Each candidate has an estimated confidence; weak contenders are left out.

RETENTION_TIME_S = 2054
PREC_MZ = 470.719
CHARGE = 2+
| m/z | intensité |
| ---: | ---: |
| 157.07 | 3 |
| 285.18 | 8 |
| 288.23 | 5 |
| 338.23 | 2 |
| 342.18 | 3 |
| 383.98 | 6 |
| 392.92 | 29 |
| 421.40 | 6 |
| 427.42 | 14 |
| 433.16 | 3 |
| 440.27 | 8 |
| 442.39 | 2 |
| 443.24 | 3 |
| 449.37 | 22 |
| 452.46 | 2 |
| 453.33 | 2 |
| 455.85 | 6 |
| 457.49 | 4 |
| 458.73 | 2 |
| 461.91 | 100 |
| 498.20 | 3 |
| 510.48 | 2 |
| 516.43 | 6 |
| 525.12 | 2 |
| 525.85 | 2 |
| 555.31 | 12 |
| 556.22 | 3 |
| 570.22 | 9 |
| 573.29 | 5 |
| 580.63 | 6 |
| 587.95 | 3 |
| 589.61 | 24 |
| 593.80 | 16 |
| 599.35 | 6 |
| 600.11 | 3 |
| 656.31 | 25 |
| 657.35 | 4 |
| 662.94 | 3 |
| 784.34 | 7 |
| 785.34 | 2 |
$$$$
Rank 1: [+43.0058]-IQGTC[+57.0215]YR, probability 90%
Modifications: carbamylation on the N-terminus and carbamidomethylation on C5
Elemental formula: C38H61N13O13S
Explained intensity: 52%
Bond coverage: 5 of 6
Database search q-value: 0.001
Taxon: Homo sapiens
Precursor neutral mass: 939.423 Da
Order not shown by the fragments: Y6-R7
Interpreted peaks:
mz,ion
157.07,b1
285.18,b2
338.23,y2
342.18,b3
392.92,y6(2+)
443.24,b4
461.91,prec-H2O(2+)
498.20,y3
599.35,y4
656.31,y5
657.35,y5 iso1
784.34,y6
785.34,y6 iso1

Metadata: The biological material was derived from Homo sapiens. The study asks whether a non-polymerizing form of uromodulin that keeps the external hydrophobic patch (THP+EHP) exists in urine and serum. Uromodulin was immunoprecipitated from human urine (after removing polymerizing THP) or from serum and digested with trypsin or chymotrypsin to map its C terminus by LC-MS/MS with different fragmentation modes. Conditions of this sample: method: Orbitrap Fusion Lumos, trypsin digest, CID. Proteins were cut into peptides with trypsin. Fragmentation mode: CID. Low-resolution MS/MS; allow 0.5 m/z on fragment masses.